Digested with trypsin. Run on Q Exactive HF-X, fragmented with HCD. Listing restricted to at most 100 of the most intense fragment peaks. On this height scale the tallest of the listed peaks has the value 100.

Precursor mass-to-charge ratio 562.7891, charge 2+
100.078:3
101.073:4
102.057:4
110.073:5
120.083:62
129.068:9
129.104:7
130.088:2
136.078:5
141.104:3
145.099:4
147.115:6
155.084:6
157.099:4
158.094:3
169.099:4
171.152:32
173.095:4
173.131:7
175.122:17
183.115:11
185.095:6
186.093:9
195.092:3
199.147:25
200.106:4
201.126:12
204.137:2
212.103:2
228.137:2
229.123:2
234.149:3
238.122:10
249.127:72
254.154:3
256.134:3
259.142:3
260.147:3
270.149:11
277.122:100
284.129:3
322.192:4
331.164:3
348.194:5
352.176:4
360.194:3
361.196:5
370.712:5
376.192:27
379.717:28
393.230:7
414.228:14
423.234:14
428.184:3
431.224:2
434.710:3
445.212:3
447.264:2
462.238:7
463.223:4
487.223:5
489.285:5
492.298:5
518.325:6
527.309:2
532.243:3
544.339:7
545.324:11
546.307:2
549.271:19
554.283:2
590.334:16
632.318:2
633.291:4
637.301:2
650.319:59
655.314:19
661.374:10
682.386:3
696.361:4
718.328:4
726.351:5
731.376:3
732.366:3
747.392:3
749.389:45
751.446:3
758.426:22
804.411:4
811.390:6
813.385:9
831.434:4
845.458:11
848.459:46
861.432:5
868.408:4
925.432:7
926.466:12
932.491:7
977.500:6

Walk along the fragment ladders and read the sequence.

The neutral mass calculated from the precursor m/z 562.7891 and charge 2+ is 1123.564 Da.

The y-ion series, read from the C-terminus, with a start of 19.018 (water plus a proton):
y1 147.115: +128.097 = K
y2 234.149: +87.034 = S
y3 348.194: +114.045 = N
y4 462.238: +114.044 = N
y5 549.271: +87.033 = S
y6 650.319: +101.048 = T
y7 749.389: +99.070 = V
y8 848.459: +99.070 = V
y9 977.500: +129.041 = E
Mass difference, last y ion to MH+: 147.07 = F

b series | from N-terminus | start H+ (1.007):
b2 277.122: +276.115 = a gap that fits E + F (order open)
b3 376.192: +99.070 = V

The peptide assignment is FEVVTSNNSK, for which the calculated mass is 1123.551 Da.

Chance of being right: 99%
Peak annotations: imm E at 102.057 | imm F at 120.083 | y1-H2O at 129.104 | y1-NH3 at 130.088 | y1 at 147.115 | internal VV-CO at 171.152 | internal VT-CO at 173.131 | internal VT-H2O at 183.115 | internal VV at 199.147 | internal VT at 201.126 | internal EV at 229.123 | y2 at 234.149 | a2 at 249.127 | b2 at 277.122 | y3-NH3 at 331.164 | y3 at 348.194 | b3 at 376.192 | y4-NH3 at 445.212 | y4 at 462.238 | y5-NH3 at 532.243 | y5 at 549.271 | prec-NH3²⁺ at 554.283 | y6-NH3 at 633.291 | y6 at 650.319 | y7-H2O at 731.376 | y7-NH3 at 732.366 | y7 at 749.389 | y8-NH3 at 831.434 | y8 at 848.459 | y9 at 977.500